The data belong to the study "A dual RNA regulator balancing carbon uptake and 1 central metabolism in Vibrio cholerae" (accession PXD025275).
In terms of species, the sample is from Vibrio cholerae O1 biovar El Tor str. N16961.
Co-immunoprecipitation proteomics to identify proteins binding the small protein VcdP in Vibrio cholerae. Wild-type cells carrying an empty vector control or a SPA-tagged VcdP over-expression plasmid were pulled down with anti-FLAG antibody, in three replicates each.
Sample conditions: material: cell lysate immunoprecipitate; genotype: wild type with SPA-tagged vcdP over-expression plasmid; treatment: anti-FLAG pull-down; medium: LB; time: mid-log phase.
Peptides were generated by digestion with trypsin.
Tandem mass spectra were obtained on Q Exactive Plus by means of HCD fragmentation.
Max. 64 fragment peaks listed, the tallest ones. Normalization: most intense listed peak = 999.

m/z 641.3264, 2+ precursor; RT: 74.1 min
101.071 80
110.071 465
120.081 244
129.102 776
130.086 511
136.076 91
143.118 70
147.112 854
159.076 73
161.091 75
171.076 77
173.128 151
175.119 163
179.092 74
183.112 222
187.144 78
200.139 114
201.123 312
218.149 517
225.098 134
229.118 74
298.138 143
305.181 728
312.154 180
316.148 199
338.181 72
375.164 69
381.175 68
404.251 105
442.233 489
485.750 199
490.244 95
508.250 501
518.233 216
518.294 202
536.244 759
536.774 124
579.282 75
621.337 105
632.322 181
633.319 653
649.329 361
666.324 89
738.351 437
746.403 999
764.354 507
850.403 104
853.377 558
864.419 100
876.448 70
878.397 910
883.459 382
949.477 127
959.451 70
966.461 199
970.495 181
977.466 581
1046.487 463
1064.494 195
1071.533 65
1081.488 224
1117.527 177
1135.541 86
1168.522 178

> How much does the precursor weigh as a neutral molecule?
Multiplying (m/z − 1.00728) by 2 gives a neutral mass of 1280.638 Da.

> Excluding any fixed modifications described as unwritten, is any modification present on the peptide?
Yes; cyclisation to pyroglutamate on the N-terminus.

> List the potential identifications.
[-17.0265]-QVTSHLDNVSAK
Reliability: 99%

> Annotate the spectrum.
y7 746.403, b8 878.397, y1 147.112, y1-H2O 129.102, b5 536.244, y3 305.181, y6 633.319, b9 977.466, y2 218.149, y1-NH3 130.086, b7 764.354, a5 508.250, y8++ 442.233, immonium H 110.071, b10-H2O 1046.487, y8 883.459, b6 649.329, y2-NH3 201.123, a2 183.112, b5-H2O 518.233, y5 518.294, y9++ 485.750, b10 1064.494, p-H2O++ 632.322, y9 970.495, b3 312.154, b11-H2O 1117.527, internal-SH 225.098, a9 949.477, y2-H2O 200.139, y4 404.251, a6 621.337, a8 850.403, b11 1135.541, immonium Q 101.071, internal-LD 229.118, internal-SA 159.076, internal-SHL 338.181, b9-H2O 959.451, b4-H2O 381.175, y10 1071.533

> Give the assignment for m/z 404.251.
That peak, m/z 404.251, is y4: the last 4 residues (VSAK), charge 1+.

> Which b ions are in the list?
b3, b5, b6, b7, b8, b9, b10 and b11.

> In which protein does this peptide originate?
Phosphopantetheine adenylyltransferase (coaD, Q9KVC4), residues 61 to 72.

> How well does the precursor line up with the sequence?
Error in ppm: +1.7 (calculated m/z 641.3253).